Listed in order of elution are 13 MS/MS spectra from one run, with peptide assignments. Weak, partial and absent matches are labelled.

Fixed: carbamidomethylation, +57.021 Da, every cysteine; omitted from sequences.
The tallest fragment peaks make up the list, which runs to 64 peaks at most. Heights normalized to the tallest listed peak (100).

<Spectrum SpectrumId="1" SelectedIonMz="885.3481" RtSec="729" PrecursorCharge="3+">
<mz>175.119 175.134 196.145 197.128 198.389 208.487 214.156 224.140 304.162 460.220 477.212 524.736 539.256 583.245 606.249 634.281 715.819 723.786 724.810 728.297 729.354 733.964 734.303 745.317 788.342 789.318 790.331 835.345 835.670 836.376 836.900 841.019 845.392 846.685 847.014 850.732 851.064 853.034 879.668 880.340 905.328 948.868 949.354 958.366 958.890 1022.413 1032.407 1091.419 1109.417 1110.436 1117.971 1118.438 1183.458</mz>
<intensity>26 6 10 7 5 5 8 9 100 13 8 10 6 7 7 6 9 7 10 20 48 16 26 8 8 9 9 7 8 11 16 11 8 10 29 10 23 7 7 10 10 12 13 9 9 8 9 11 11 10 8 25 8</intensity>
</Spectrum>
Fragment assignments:
304.162	y2
175.119	y1
1118.438	b18++
460.220	y7++
1109.417	b18-H2O++
524.736	y8++
724.810	y11++
715.819	y11-H2O++
224.140	b2-H2O
214.156	a2
477.212	b4-NH3
879.668	precursor-NH3+++
606.249	b5-NH3
634.281	y5
Putative peptide: QLDHES(+79.97)DDADREDEERSQDER
Estimated probability: 0.90

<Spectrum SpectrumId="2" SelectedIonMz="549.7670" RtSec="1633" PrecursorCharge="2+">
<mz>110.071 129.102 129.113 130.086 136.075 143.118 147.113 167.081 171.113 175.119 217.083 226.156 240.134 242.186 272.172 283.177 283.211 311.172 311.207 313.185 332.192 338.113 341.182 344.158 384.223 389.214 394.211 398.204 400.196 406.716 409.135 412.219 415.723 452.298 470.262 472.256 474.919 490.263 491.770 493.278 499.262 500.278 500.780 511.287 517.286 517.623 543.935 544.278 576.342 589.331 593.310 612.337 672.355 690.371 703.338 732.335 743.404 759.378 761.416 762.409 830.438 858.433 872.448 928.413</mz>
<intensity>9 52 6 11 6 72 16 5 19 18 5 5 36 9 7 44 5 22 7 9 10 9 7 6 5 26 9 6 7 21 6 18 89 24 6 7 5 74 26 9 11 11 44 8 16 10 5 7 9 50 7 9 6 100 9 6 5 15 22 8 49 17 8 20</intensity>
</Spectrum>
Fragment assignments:
690.371	y7
415.723	y9-H3PO4++
490.263	y5
143.118	a2
129.102	y1-H2O
589.331	y6
830.438	y9-H3PO4
500.780	precursor-H3PO4++
240.134	b3-H3PO4
389.214	y4
761.416	y8
311.172	b4-H3PO4
928.413	y9
171.113	b2
412.219	b5-H3PO4
147.113	y1
130.086	y1-NH3
332.192	y3
338.113	b3
612.337	b7-H3PO4
511.287	b6-H3PO4
472.256	y5-H2O
344.158	TGGQ internal
743.404	y8-H2O
Putative peptide: GLS(+79.97)ATVTGGQK
Estimated probability: 0.99

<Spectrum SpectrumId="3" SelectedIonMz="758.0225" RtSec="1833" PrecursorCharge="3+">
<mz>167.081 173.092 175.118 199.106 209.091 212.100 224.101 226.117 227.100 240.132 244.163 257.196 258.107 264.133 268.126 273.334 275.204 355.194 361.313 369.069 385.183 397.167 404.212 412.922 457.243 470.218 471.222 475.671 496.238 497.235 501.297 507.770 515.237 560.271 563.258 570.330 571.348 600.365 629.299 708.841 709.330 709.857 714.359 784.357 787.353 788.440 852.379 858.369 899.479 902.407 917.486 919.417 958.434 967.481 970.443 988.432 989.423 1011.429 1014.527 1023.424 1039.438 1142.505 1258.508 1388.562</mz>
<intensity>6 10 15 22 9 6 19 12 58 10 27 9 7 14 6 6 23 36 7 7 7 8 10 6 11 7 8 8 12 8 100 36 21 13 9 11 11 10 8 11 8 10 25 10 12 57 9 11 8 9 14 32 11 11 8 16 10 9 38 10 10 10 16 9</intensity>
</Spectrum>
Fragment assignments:
501.297	y4
788.440	y7
1014.527	y9
507.770	y9++
355.194	PEK internal
275.204	y2
1258.508	b12
917.486	y8
600.365	y5
173.092	b2
257.196	y2-H2O
899.479	y8-H2O
629.299	b13-H3PO4++
Putative peptide: ATS(+79.97)PPHLDGTSNPESTVPEKK
Estimated probability: 0.40
Runners-up: ATSPPHLDGT(+79.97)SNPESTVPEKK, 0.25; ATSPPHLDGTS(+79.97)NPESTVPEKK, 0.25

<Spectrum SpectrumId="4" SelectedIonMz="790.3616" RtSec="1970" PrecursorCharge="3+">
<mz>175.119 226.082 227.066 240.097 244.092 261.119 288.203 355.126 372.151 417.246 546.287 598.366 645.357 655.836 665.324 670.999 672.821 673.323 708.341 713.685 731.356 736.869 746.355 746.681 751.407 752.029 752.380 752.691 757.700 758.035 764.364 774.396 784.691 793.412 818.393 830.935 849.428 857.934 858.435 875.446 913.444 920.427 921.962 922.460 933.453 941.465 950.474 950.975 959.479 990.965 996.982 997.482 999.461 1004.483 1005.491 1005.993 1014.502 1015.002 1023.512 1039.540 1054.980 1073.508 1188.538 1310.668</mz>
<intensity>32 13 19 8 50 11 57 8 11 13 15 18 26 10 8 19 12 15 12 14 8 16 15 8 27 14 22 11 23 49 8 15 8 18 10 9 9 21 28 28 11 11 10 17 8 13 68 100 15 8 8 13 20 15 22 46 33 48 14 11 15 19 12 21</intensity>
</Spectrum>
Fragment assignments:
950.975	y16-H3PO4++ iso1
950.474	y16-H3PO4++
288.203	y2
244.092	b2
758.035	precursor-H3PO4+++ iso1
1015.002	y17-H3PO4++ iso1
1014.502	y17-H3PO4++
175.119	y1
858.435	y14-H3PO4++ iso1
875.446	y7
645.357	y5
757.700	precursor-H3PO4+++
857.934	y14-H3PO4++
999.461	y16++
227.066	b2-NH3
1073.508	y9-H3PO4
793.412	y13-H3PO4++
922.460	y15-H3PO4++ iso1
736.869	y12-H3PO4++
546.287	y4
1004.483	y8
673.323	y11-H3PO4++ iso1
774.396	y6
1054.980	y17-NH3++
226.082	b2-H2O
417.246	y3
672.821	y11-H3PO4++
1188.538	y10-H3PO4
372.151	b3
921.962	y15-H3PO4++
355.126	b3-NH3
Putative peptide: DQQGQELKRDS(+79.97)ETEVEELR
Estimated probability: 0.99

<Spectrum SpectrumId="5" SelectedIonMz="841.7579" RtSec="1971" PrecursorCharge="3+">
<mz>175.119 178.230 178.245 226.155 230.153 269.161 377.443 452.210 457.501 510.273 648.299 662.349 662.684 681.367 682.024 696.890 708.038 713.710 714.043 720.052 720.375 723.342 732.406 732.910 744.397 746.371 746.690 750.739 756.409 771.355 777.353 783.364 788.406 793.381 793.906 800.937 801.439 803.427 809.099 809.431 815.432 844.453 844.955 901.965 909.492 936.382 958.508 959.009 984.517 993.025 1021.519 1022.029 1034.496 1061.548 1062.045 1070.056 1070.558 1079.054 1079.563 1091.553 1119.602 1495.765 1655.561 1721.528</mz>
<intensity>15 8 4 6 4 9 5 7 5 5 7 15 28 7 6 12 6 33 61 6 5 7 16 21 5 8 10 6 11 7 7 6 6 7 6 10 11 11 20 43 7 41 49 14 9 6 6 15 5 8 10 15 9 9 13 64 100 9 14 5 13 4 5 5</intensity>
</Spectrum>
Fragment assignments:
1070.558	y21-H3PO4++ iso1
1070.056	y21-H3PO4++
844.955	y16++ iso1
809.431	precursor-H3PO4+++ iso1
844.453	y16++
732.910	y14++ iso1
809.099	precursor-H3PO4+++
732.406	y14++
175.119	y1
901.965	y17++
1062.045	b22-H3PO4++
696.890	y13++
801.439	y15++ iso1
800.937	y15++
269.161	b3-H2O
909.492	y8-NH3
993.025	y19-H3PO4++
746.371	y21+++
958.508	y18++
Putative peptide: GTKPGS(+79.97)LDSHAAGQPLPRPSVSQR
Estimated probability: 0.90

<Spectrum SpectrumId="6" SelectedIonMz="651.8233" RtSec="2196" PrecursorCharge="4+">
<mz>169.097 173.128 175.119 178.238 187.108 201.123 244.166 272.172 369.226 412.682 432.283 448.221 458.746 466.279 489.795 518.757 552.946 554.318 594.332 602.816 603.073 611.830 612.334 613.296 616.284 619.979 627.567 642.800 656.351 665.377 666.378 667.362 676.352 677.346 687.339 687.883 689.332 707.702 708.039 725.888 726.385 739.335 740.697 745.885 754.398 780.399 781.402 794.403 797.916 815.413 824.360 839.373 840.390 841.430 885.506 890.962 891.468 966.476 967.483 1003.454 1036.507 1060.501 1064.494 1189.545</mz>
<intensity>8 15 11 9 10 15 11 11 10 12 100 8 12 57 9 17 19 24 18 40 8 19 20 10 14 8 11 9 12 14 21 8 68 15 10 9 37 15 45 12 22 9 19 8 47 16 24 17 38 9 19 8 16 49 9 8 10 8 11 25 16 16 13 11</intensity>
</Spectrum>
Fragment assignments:
432.283	y7++
676.352	y11++
841.430	y15++
754.398	y13++
797.916	y14++
554.318	y9++
726.385	b7-H3PO4
612.334	y10++ iso1
611.830	y10++
824.360	b7
201.123	b2
173.128	a2
725.888	y12++
412.682	b7++
175.119	y1
272.172	y2
891.468	y16++ iso1
187.108	VS internal
489.795	y8++
890.962	y16++
745.885	y13-NH3++
169.097	VS-H2O internal
Putative peptide: LSKS(+79.97)NVDVSSGVEDEDPKRPLPR
Estimated probability: 0.90
Runners-up: LS(+79.97)KSNVDVSSGVEDEDPKRPLPR, 0.10

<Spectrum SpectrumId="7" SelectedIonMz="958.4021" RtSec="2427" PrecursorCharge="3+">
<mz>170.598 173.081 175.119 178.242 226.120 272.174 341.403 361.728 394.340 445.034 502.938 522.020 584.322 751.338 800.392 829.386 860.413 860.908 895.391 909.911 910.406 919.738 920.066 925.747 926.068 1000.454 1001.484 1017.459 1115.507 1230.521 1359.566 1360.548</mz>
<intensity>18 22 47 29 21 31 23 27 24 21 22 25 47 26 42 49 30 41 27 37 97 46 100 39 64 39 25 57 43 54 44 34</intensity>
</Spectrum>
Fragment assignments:
1017.459	b10
1230.521	y10
829.386	b8
175.119	y1
584.322	y4
1359.566	y11
1115.507	y9
800.392	y6
1000.454	y8
925.747	precursor-H3PO4+++
226.120	b4-H2O++
Putative peptide: RSPQGSSESTSS(+79.97)DKEDDEATDYVFR
Estimated probability: 0.45
Runners-up: RSPQGSSESTS(+79.97)SDKEDDEATDYVFR, 0.35; RSPQGSSES(+79.97)TSSDKEDDEATDYVFR, 0.05

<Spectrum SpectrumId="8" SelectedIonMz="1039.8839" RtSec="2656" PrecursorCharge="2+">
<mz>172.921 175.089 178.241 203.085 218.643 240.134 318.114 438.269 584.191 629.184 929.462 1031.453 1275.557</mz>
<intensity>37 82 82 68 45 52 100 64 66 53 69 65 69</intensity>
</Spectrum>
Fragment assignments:
318.114	b3
175.089	a2
1275.557	y10
203.085	b2
1031.453	y8
438.269	y3
Putative peptide: MADTSS(+79.97)MDEDFESDYKK
Estimated probability: 0.30
Runners-up: MADTS(+79.97)SMDEDFESDYKK, 0.30; MADTSSMDEDFES(+79.97)DYKK, 0.20; MADT(+79.97)SSMDEDFESDYKK, 0.10

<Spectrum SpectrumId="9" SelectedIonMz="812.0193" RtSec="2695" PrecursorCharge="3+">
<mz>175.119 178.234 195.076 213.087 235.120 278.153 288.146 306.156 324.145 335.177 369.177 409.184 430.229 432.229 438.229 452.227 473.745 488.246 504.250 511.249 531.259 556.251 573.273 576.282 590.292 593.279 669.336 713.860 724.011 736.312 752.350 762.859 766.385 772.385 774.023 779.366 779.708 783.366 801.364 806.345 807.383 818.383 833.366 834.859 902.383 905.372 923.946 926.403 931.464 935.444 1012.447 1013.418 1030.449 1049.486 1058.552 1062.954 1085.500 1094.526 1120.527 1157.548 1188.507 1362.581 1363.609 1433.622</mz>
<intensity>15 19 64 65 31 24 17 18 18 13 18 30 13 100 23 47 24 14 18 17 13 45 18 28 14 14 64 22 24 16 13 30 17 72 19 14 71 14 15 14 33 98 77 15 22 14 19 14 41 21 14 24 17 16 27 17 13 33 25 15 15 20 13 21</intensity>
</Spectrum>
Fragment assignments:
432.229	y4
833.366	y8
669.336	b6
452.227	b8++
556.251	b5
409.184	b4
576.282	y6
278.153	y2
902.383	y9-H3PO4
1433.622	y15-H3PO4
1362.581	y14-H3PO4
306.156	PHA internal
766.385	b7
1030.449	y10-H3PO4
736.312	y7
1188.507	y12-H3PO4
806.345	precursor-NH3+++
779.366	precursor-H3PO4+++
752.350	b15-H3PO4++
335.177	y3
531.259	b10++
Putative peptide: DGVHFLPHASSSAQS(+79.97)PCGSPGMK
Estimated probability: 0.95

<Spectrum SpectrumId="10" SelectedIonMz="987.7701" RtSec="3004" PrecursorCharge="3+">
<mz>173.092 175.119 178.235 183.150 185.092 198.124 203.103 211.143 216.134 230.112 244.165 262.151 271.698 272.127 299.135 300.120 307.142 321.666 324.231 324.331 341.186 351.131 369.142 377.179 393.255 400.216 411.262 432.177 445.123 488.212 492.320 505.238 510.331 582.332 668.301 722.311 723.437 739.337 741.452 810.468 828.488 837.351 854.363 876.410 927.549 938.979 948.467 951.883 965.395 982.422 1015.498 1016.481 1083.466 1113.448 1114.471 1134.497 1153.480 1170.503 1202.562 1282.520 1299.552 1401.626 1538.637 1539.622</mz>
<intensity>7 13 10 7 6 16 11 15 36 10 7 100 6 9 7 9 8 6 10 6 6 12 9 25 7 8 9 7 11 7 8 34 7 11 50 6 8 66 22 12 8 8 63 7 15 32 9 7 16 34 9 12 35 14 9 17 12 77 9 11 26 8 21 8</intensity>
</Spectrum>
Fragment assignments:
262.151	y2
1170.503	y10
739.337	y6
854.363	y7
668.301	y5
216.134	SK internal
1083.466	y9
982.422	y8
505.238	y4
1299.552	y11
377.179	y3
741.452	b7
198.124	SK-H2O internal
965.395	y8-NH3
211.143	PL internal
927.549	b9
175.119	y1
810.468	b8-H2O
1153.480	y10-NH3
203.103	b2
1282.520	y11-NH3
230.112	TQ internal
324.231	PLI internal
411.262	PLIS internal
272.127	b3-H2O
400.216	b4-H2O
828.488	b8
723.437	b7-H2O
183.150	PL-CO internal
488.212	y4-NH3
510.331	PLISV internal
722.311	y6-NH3
185.092	b2-H2O
Putative peptide: TTSKPLISVT(+79.97)AQS(+79.97)STESTQDAYQDSR
Estimated probability: 0.45
Runners-up: TTSKPLISVTAQS(+79.97)S(+79.97)TESTQDAYQDSR, 0.30; TTSKPLISVT(+79.97)AQSS(+79.97)TESTQDAYQDSR, 0.15

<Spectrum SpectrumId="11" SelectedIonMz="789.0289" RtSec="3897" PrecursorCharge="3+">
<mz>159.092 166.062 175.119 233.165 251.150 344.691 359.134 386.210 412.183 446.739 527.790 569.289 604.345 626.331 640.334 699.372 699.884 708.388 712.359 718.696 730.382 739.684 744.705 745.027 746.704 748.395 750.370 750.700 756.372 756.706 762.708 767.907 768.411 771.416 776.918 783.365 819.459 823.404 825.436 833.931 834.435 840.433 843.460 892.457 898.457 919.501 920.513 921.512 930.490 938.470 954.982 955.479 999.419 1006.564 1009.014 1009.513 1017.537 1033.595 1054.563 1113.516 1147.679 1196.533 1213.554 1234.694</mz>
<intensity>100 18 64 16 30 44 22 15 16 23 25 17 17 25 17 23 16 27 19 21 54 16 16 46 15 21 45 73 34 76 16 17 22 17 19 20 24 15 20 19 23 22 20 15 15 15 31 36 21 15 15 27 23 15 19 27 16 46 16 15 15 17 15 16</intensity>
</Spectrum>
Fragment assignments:
159.092	Imm-W
756.706	precursor-H3PO4+++ iso1
175.119	y1
344.691	y5++
756.372	precursor-H3PO4+++
708.388	y12-H3PO4++
955.479	y16-H3PO4++ iso1
527.790	y9-H3PO4++
999.419	b8
834.435	y14-H3PO4++ iso1
359.134	b3
783.365	precursor-NH3+++
776.918	y13-H3PO4++
833.931	y14-H3PO4++
1196.533	b10-NH3
771.416	y6-H3PO4
1054.563	y9-H3PO4
954.982	y16-H3PO4++
1213.554	b10
386.210	y6-H3PO4++
Putative peptide: DGWNQNHFITPVST(+79.97)LERDR
Estimated probability: 0.75
Runners-up: DGWNQNHFITPVS(+79.97)TLERDR, 0.25

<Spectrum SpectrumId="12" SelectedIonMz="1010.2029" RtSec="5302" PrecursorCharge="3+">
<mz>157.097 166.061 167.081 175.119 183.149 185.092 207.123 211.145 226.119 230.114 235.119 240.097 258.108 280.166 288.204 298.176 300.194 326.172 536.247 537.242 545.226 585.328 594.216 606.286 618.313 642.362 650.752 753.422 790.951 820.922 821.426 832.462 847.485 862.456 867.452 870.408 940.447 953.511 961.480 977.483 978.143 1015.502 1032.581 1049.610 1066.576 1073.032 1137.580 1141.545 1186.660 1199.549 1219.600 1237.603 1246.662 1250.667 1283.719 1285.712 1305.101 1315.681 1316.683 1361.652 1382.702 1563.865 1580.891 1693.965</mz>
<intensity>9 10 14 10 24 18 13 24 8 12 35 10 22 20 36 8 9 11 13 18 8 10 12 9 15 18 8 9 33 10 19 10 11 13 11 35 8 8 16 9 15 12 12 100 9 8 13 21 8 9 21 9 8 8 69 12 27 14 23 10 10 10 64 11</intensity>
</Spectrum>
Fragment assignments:
1049.610	y10
1283.719	y12
1580.891	y15
790.951	y15++
258.108	b2
280.166	IPS-H2O internal
642.362	y12++
1032.581	y10-NH3
230.114	a2
1693.965	y16
847.485	y16++
585.328	y11-NH3++
1563.865	y15-NH3
240.097	b2-H2O
298.176	IPS internal
1186.660	y11
940.447	b9-H3PO4
Putative peptide: QEINS(+79.97)PTSTVVVIPSIPHPSLNHGLLAK
Estimated probability: 0.85

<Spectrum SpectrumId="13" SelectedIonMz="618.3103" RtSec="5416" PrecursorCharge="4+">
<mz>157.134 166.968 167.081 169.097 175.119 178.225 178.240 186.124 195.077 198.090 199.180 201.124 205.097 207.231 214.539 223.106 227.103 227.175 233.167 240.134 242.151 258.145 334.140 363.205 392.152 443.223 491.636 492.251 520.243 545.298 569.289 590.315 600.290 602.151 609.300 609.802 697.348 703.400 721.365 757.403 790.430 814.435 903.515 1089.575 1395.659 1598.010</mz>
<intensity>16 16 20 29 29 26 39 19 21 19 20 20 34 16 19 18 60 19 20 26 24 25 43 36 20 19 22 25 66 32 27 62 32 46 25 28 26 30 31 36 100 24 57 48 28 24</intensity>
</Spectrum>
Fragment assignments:
790.430	y7
590.315	y5
903.515	y8
1089.575	y10
334.140	FGE internal
545.298	y10++
703.400	y6
258.145	y2-H2O
242.151	b2
Putative peptide: QLS(+79.97)PESLGTLQFGELSLGKEEK
Estimated probability: 0.55
Runners-up: QLSPES(+79.97)LGTLQFGELSLGKEEK, 0.25; QLSPESLGT(+79.97)LQFGELSLGKEEK, 0.10

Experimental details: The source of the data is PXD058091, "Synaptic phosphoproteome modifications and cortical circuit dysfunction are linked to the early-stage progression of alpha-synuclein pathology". Organism(s): Mus musculus. The sample: strain: C57; material: sensorimotor cortex homogenate; treatment: monomeric alpha-synuclein (control); time: 3 months post-injection; extract: phosphopeptide enrichment (PolyMAC). Enzymatic digestion was performed using trypsin. Acquisition: HCD on Orbitrap Fusion Lumos.